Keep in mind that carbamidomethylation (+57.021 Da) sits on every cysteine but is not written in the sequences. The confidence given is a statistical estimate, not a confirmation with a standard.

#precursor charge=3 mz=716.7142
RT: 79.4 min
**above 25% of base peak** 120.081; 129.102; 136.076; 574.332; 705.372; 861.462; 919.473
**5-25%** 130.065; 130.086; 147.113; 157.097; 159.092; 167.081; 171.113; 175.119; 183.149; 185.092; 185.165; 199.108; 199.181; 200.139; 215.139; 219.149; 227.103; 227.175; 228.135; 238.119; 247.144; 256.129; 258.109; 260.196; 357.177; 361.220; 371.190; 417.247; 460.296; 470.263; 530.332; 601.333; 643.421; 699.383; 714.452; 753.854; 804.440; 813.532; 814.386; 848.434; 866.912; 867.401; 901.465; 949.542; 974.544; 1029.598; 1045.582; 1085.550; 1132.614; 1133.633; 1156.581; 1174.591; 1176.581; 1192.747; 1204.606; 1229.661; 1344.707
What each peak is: 861.46 y8, 705.37 y6, 129.10 int. GV-28, 919.47 b8, 574.33 y5, 1174.59 b11, 175.12 y1, 974.54 y9, 804.44 y7, 238.12 int. APS-18, 159.09 W immonium, 167.08 int. PS-18, 171.11 int. LG, 361.22 y3, 848.43 b7, 256.13 int. APS, 1229.66 y12, 699.38 b6-18, 1045.58 y10, 1132.61 y11, 901.47 b8-18, 215.14 int. TL, 1344.71 b13, 185.09 int. PS, 1085.55 b10-18, 1156.58 b11-18, 157.10 int. GV
Interpretation: KTLSWTMAPSALGVMNVSVR
Confidence: 99%
Mods: none; Precursor error: -1.1 ppm; Intensity explained: 55%

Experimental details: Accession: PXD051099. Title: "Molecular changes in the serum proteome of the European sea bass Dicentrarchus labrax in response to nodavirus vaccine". The sample material stems from Dicentrarchus labrax. Conditions of this sample: material: blood serum. The proteins underwent trypsin digestion. Instrument = Orbitrap Exploris 480.